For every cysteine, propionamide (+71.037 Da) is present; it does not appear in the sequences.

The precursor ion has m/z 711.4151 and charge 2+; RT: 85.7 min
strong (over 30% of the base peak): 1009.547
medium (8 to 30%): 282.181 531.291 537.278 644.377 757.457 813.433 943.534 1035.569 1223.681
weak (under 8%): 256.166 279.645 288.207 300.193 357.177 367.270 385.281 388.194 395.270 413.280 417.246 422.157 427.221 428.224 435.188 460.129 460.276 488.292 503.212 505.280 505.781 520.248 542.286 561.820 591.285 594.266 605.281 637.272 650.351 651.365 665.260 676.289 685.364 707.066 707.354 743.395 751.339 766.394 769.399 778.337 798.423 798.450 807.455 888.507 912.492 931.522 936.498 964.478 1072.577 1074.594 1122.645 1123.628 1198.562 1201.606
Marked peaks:
mz,ion
537.278,y4
813.433,y6 +YL
912.492,y7 +V
1009.547,y8 +P
505.280,y8++
1122.645,y9 +L
561.820,y9++
1223.681,y10 +T
300.193,b3 +VVT
413.280,b4 +L
520.248,y4-NH3
282.181,b3-H2O
395.270,b4-H2O
385.281,a4
505.781,y8++ iso1
Candidate peptides: {"VVTLPVYLNFTR": "99%"}
Elemental formula: C68H108N16O17
Share of listed intensity explained: 48%
Bonds covered: 6 of 11
Protein: Cytoplasmic dynein 1 heavy chain 1 (DYNC1H1, Q14204)
Termini: one end was not made by the enzyme

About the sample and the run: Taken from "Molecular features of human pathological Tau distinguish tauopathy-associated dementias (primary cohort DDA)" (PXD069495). Species: Homo sapiens. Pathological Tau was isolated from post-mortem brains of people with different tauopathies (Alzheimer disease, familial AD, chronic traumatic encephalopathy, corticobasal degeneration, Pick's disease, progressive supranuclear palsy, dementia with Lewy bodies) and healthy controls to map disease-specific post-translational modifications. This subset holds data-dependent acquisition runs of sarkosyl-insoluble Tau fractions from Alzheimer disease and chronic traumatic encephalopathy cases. Sample details: material: cerebral cortex; clinical group: Alzheimer disease; extract: sarkosyl-insoluble fraction. Proteins were proteolysed with trypsin. Tandem mass spectra were obtained on timsTOF Pro.